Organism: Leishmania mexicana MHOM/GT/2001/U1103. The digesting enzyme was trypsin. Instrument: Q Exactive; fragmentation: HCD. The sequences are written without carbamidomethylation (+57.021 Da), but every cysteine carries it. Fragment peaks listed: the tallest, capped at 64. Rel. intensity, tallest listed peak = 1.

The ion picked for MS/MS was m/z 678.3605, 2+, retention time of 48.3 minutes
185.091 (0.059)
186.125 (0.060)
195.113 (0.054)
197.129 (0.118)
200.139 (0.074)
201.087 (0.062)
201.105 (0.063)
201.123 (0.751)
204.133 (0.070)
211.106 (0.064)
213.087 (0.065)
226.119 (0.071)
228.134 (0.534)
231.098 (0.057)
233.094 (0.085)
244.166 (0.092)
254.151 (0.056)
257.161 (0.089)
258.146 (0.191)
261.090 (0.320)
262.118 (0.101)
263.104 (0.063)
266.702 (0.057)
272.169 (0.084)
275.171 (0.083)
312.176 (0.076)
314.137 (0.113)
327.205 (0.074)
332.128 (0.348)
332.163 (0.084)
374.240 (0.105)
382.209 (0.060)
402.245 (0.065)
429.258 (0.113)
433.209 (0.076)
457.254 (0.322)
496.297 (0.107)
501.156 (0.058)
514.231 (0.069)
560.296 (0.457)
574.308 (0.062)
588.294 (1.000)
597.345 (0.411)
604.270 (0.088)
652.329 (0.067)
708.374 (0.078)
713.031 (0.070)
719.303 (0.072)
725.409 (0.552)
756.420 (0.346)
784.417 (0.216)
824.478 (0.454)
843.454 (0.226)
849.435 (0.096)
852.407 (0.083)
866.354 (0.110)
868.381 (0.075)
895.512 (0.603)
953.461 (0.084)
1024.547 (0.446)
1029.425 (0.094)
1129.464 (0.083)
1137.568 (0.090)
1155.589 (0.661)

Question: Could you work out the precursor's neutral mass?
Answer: Using (m/z − 1.00728) × 2, the mass is 1354.706 Da.

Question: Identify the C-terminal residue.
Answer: Residue: arginine (R).

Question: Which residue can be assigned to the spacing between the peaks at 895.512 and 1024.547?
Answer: Gap 129.035: glutamate (E), residue mass 129.043.

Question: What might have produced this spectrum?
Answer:
#1 TVMEAVQTALHR (99%)

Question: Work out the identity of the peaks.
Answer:
312.176: y2
496.297: y4
597.345: y5
725.409: y6
824.478: y7
895.512: y8
1024.547: y9
1155.589: y10
201.123: b2
332.163: b3
708.374: y6-NH3
1137.568: y10-H2O
514.231: b5-H2O
332.128: internal MEA

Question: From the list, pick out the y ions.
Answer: y2, y4, y5, y6, y7, y8, y9 and y10.